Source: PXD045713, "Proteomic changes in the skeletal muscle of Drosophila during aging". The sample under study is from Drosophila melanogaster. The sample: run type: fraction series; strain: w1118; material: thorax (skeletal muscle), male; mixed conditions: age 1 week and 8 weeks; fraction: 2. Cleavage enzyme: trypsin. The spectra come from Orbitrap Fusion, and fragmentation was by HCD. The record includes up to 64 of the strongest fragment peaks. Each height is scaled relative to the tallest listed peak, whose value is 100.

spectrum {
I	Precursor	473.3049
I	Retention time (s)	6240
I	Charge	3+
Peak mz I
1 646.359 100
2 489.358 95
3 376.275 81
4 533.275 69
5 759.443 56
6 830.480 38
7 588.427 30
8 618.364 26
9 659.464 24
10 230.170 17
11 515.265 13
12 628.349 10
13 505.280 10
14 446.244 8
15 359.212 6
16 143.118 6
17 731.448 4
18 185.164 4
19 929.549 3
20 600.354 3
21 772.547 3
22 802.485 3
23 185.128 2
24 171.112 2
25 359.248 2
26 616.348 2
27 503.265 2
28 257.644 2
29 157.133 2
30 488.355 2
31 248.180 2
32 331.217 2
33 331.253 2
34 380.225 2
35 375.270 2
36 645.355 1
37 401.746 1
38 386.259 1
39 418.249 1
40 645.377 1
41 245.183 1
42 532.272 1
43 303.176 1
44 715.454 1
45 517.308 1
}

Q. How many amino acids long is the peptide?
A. 9 residues in total.

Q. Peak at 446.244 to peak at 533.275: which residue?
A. Between the peaks lies a gap of 87.031, matching serine (S), for which the residue mass is 87.032.

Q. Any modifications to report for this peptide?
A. Yes, as follows: a TMT 6/10/11-plex tag on the N-terminus and a TMT 6/10/11-plex tag on K9.

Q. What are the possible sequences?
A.
#1 (tmt)-ESSILAVLK(tmt)	almost certain

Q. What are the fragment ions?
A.
143.12,int. AV-CO
157.13,int. LA-CO
171.11,int. AV
185.13,int. LA
230.17,intact tag
245.18,y2++
331.22,a1
359.21,b1
359.25,y1-NH3
376.28,y1
418.25,a2
446.24,b2
489.36,y2
505.28,a3
515.27,b3-H2O
533.28,b3
588.43,y3
618.36,a4
628.35,b4-H2O
646.36,b4
659.46,y4
731.45,a5
759.44,b5
772.55,y5
802.49,a6
830.48,b6
929.55,b7

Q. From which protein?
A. AP-2 complex subunit alpha (AP-2alpha, P91926), residues 609 to 617; it is shared, with other genes numbering 1.

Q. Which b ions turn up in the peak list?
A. b1, b2, b3, b4, b5, b6 and b7.

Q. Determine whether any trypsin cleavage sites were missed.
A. No, none.